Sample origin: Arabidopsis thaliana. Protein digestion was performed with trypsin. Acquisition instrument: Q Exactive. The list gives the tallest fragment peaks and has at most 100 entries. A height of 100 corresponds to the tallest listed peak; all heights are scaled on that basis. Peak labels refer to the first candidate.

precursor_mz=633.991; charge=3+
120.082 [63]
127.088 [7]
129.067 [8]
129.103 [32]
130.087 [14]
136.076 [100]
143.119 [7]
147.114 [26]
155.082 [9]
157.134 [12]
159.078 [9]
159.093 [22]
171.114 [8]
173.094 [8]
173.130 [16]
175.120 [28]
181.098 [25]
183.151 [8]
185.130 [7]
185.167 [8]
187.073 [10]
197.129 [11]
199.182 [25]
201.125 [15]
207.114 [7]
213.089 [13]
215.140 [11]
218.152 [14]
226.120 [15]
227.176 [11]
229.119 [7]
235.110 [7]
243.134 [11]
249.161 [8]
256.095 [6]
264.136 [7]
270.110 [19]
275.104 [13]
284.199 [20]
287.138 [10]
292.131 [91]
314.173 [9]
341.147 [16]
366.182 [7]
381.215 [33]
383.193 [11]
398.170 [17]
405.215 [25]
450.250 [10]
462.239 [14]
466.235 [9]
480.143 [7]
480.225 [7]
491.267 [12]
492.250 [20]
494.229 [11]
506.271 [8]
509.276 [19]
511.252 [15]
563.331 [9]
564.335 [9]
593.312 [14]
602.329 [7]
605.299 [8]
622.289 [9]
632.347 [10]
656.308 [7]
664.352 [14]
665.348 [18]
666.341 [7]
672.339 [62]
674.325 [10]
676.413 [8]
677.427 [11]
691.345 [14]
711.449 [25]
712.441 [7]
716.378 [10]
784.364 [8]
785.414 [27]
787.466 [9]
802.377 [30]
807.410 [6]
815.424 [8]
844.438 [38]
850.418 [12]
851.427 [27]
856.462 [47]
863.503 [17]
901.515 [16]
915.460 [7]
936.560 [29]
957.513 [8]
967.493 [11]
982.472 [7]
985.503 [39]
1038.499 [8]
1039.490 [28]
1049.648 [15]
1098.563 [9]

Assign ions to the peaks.
129.103 y1-H2O, 130.087 y1-NH3, 136.076 Y immonium, 147.114 y1, 201.125 y2-NH3, 218.152 y2, 264.136 a2, 270.110 int(GPD), 275.104 b2-NH3, 292.131 b2, 314.173 int(IEA), 341.147 int(PDQ), 381.215 y3, 383.193 int(IGPD), 398.170 int(GPDQ), 405.215 b3, 462.239 b4, 491.267 y4-H2O, 492.250 y4-NH3, 509.276 y4, 656.308 b6-H2O, 672.339 y5, 674.325 b6, 784.364 b7-H2O, 785.414 y6, 802.377 b7, 856.462 y7, 915.460 b8, 967.493 y8-H2O, 985.503 y8

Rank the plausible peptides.
1) YQIGPDQIEALYQYAK (99%)

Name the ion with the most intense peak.
The peak at m/z 136.076 is Y immonium: the immonium ion of tyrosine.

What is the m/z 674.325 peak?
m/z: 674.325 | Ion: b6 | Description: the first 6 residues (YQIGPD), charge 1+

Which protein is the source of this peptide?
Eukaryotic translation initiation factor 3 subunit E (TIF3E1, Q9C5Z3), residues 124 to 139.